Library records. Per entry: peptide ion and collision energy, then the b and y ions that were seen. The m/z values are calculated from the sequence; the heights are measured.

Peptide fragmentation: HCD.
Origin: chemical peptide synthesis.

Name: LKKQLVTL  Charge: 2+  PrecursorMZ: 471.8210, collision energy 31
132.10 30 y1
233.15 100 y2
242.19 10 b2
306.22 2 b5^2
332.22 3 y3
355.75 8 b6^2
370.28 2 b3
406.27 15 b7^2
415.28 14 y7^2
498.34 14 b4
573.36 1 y5
611.42 15 b5
701.46 27 y6
710.49 36 b6
811.54 10 b7
829.55 11 y7

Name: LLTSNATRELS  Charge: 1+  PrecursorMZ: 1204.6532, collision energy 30
328.22 16 b3
504.28 26 y4
600.34 31 b6
605.33 20 y5
676.36 26 y6
790.41 24 y7
857.48 51 b8
877.44 20 y8
986.53 79 b9
1099.61 100 b10

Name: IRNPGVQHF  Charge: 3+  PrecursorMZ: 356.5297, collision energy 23
166.09 7 y1
192.62 3 b3^2
216.11 2 y3^2
241.15 5 b4^2
265.64 5 y4^2
269.66 30 b5^2
270.19 7 b2
303.15 34 y2
319.19 3 b6^2
342.68 59 y6^2
384.24 100 b3
431.20 26 y3
451.75 1 b8^2
477.75 32 y8^2
530.27 48 y4
538.31 57 b5
587.29 32 y5
637.38 3 b6
684.35 4 y6
765.44 2 b7

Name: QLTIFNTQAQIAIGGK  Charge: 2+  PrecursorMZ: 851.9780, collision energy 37
147.11 21 y1
204.13 20 y2
242.15 78 b2
261.16 100 y3
343.20 46 b3
374.24 41 y4
445.28 62 y5
456.28 3 b4
558.36 32 y6
686.42 15 y7
757.46 24 y8
885.52 8 y9
986.56 13 y10
1017.54 3 b9
1100.61 15 y11
1247.67 14 y12
1258.68 2 b11
1360.76 2 y13
1461.81 2 y14

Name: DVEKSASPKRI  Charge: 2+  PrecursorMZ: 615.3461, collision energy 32
215.10 25 b2
344.15 11 b3
443.78 45 y8^2
472.24 9 b4
508.30 46 y9^2
513.35 22 y4
549.80 15 b10^2
557.83 28 y10^2
600.38 21 y5
671.42 39 y6
758.45 100 y7
886.55 21 y8
1015.59 10 y9